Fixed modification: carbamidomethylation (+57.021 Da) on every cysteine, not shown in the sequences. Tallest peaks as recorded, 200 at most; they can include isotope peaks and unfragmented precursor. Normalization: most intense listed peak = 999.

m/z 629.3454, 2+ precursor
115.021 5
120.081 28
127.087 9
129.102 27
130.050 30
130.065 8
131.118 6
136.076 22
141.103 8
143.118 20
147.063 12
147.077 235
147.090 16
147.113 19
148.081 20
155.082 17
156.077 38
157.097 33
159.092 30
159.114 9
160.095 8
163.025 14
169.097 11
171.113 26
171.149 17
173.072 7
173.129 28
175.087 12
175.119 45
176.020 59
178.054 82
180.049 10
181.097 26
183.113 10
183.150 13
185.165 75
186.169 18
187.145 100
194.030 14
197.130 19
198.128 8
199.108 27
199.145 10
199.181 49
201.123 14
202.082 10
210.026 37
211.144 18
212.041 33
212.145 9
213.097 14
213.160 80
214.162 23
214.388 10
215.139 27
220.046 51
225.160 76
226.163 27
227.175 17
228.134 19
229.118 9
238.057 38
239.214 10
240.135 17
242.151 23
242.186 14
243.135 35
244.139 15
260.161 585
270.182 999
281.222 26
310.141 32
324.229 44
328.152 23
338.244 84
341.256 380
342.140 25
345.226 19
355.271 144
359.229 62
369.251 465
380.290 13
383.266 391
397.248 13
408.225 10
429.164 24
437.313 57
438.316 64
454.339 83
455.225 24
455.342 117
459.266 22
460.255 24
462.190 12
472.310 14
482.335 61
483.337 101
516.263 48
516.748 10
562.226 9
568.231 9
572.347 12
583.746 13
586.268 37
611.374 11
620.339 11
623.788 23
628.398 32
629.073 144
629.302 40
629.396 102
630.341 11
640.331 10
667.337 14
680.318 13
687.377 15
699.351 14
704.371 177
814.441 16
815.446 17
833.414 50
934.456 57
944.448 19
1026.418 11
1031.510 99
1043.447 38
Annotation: y6 704.37, y9 1031.51, y8 934.46, y7 833.41, a2 199.18, y9^2 516.26, y1 175.12, b3 324.23, imm F 120.08, y4 460.26, b2 227.18, y2-H2O 244.14, parent-H2O^2 620.34
What it could be:
1. IIPTEPFPTSR (0.70)
2. something else (0.30)
Measured neutral mass: 1256.676 Da

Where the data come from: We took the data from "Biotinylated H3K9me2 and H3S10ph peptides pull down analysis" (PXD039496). Derived from Mus musculus. Recorded for this sample: strain: EGFP-SSC cell line; material: spermatogonial stem cell lysate; time: 48 h differentiation co-culture; extract: biotin-streptavidin peptide pull-down, on-bead digest. Cleaved with trypsin. Data were collected on Orbitrap Fusion Lumos. Charge deconvolution was applied to those fragments whose charge was readable.